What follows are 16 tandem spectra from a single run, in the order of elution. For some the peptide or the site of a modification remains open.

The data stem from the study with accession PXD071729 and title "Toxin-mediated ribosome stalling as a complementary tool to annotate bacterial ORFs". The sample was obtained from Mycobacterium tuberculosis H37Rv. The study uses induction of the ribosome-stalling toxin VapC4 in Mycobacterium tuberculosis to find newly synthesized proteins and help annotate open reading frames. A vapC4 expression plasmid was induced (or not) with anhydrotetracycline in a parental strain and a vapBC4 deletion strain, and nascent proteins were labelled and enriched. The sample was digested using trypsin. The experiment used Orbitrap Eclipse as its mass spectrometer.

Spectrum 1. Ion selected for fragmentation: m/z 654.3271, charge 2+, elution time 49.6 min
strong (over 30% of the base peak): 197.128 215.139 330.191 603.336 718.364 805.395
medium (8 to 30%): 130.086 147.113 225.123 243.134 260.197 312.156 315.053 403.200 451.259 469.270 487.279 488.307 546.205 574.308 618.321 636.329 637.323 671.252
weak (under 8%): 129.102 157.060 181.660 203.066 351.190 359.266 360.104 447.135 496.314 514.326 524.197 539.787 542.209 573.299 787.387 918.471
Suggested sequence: no confident match

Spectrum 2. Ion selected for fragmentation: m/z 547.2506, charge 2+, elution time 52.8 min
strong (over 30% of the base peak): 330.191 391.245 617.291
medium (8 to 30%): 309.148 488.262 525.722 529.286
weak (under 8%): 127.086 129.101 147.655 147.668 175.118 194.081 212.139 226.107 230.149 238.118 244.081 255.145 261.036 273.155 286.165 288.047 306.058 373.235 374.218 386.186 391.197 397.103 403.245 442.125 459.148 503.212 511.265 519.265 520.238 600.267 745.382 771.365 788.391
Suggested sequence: (pyro)-QHDLPEESR
Estimated probability: 0.30
Peak annotations: 175.12 -> y1+, 309.15 -> y5++, 391.20 -> y3+, 503.21 -> y4-NH3+, 520.24 -> y4+, 600.27 -> y5-NH3+, 617.29 -> y5+

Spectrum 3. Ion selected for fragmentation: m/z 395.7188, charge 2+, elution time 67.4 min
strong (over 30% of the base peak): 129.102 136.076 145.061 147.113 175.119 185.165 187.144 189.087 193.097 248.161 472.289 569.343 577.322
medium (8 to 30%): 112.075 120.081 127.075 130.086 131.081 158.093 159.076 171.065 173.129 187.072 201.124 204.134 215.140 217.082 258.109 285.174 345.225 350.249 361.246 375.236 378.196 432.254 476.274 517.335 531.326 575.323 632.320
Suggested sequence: GYPPSIR isolated at M+1
Estimated probability: 0.80
Peak annotations: 136.08 -> Y immonium, 158.09 -> y1-NH3+, 175.12 -> y1+, 193.10 -> a2+, 285.17 -> y5++, 375.24 -> y3+, 472.29 -> y4+, 569.34 -> y5+

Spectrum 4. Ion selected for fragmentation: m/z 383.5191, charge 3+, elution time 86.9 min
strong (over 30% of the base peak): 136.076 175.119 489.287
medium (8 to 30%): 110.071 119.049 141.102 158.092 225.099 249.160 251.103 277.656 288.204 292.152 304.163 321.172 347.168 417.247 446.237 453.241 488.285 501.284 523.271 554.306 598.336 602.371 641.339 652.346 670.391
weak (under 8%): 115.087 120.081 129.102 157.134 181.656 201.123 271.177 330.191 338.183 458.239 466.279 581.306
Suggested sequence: none found

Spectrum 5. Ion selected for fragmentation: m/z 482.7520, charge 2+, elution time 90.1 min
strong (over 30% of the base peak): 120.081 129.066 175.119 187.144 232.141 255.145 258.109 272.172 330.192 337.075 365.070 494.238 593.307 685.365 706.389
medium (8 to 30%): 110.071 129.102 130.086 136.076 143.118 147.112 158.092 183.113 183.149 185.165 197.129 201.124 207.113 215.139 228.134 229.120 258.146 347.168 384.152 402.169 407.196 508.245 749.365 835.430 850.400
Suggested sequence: no peptide assigned

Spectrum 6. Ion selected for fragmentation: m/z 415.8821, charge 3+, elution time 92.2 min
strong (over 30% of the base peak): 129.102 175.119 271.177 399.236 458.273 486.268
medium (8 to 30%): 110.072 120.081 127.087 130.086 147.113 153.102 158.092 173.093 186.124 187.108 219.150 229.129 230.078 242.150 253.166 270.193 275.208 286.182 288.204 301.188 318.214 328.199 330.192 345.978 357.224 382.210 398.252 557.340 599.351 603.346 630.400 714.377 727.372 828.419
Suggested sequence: not identified

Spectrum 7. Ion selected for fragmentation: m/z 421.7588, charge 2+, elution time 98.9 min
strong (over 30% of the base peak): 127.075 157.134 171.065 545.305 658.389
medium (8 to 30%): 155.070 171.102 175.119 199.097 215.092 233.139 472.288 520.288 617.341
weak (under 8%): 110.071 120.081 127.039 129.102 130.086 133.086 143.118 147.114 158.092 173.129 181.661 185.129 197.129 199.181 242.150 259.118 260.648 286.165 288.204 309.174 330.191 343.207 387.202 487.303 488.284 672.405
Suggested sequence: AILGALER
Estimated probability: 0.75
Peak annotations: 157.13 -> a2+, 158.09 -> y1-NH3+, 175.12 -> y1+, 185.13 -> b2+, 242.15 -> internal LGA, 488.28 -> y4+, 545.31 -> y5+, 658.39 -> y6+

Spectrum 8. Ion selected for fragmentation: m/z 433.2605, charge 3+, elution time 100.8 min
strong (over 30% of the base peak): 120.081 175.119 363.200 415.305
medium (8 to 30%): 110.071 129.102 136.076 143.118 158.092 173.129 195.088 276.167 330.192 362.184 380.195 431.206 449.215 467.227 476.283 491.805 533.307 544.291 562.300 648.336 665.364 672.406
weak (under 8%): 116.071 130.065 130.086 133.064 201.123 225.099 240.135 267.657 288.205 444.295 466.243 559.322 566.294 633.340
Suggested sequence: no confident match
A peptide near this m/z would explain some peaks: ELHSIADGLSTR, 3+, precursor 433.56. Ions: 175.12 -> y1+, 276.17 -> y2+, 363.20 -> y3+, 380.20 -> b3+, 467.23 -> b4+, 476.28 -> y4+, 533.31 -> y5+, 648.34 -> y6+

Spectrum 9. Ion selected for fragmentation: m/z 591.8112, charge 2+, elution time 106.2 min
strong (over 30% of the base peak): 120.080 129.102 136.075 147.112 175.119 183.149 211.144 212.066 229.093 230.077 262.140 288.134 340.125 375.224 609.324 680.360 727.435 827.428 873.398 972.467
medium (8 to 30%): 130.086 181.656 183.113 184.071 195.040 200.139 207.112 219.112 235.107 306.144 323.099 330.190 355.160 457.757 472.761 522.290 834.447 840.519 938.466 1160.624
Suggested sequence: unidentified

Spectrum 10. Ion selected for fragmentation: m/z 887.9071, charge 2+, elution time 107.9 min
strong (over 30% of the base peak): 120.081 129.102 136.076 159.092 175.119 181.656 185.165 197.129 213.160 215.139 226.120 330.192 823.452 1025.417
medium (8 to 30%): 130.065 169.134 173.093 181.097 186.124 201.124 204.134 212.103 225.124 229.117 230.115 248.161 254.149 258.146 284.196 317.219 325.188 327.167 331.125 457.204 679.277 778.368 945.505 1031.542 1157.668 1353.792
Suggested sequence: no peptide assigned

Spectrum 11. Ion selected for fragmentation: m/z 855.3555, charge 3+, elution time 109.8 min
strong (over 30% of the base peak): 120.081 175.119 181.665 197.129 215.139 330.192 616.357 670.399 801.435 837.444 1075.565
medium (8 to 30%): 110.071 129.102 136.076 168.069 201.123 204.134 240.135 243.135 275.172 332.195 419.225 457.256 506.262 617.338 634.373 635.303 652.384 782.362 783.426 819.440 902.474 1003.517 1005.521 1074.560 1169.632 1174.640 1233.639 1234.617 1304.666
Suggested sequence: no confident match

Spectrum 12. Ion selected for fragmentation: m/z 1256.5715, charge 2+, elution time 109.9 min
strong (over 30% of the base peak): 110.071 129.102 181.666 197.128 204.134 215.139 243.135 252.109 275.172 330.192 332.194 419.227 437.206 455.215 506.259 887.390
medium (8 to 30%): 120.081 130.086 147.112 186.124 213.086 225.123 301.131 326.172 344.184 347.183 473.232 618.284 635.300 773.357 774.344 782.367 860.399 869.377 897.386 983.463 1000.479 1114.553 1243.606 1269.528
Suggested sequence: none found
A peptide near this m/z would explain some peaks: EIETYHNLLEGGQEDFESSGAGK, 2+, precursor 1255.57. Ions: 147.11 -> y1+, 204.13 -> y2+, 243.14 -> b2+, 275.17 -> y3+, 332.19 -> y4+, 419.23 -> y5+, 506.26 -> y6+, 635.30 -> y7+, 782.37 -> y8+, 887.39 -> b7+, 1000.48 -> b8+

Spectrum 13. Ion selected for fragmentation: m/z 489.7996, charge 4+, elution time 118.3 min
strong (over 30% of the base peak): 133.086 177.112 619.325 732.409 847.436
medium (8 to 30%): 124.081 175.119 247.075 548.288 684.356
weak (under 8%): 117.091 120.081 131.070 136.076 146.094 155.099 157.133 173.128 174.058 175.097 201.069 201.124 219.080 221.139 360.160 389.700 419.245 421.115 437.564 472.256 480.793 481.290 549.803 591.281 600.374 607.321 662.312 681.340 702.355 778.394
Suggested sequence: not identified
A peptide near this m/z would explain some peaks: MDLAEMLR, 2+, precursor 489.74. Ions: 175.12 -> y1+, 247.08 -> b2+, 360.16 -> b3+, 419.25 -> y3+, 548.29 -> y4+, 619.33 -> y5+, 732.41 -> y6+, 847.44 -> y7+

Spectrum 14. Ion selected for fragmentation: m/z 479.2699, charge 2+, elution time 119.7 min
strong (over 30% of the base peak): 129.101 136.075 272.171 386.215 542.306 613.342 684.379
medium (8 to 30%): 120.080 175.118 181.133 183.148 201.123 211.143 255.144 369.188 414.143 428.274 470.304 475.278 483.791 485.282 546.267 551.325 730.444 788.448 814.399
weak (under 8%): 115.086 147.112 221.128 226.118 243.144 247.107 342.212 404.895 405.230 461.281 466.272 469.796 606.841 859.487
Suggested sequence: none found

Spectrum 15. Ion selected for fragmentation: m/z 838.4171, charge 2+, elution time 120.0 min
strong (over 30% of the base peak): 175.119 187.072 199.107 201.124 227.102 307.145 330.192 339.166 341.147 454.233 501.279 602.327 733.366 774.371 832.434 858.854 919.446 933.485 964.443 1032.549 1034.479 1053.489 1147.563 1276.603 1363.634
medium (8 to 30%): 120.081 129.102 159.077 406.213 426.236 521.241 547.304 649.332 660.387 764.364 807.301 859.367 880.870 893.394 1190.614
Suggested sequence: no confident match
A peptide near this m/z would explain some peaks: ISISELDWMTPQTR, 2+, precursor 838.92. Ions: 175.12 -> y1+, 201.12 -> b2+, 501.28 -> y4+, 602.33 -> y5+, 733.37 -> y6+, 919.45 -> y7+, 1034.48 -> y8+, 1147.56 -> y9+, 1276.60 -> y10+, 1363.63 -> y11+

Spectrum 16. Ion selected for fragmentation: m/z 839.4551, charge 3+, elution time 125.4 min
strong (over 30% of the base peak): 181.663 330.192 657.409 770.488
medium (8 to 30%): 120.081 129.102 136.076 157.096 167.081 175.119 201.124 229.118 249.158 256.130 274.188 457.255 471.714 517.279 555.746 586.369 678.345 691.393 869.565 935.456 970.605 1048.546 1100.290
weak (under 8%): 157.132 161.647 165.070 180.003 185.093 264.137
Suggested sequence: unassigned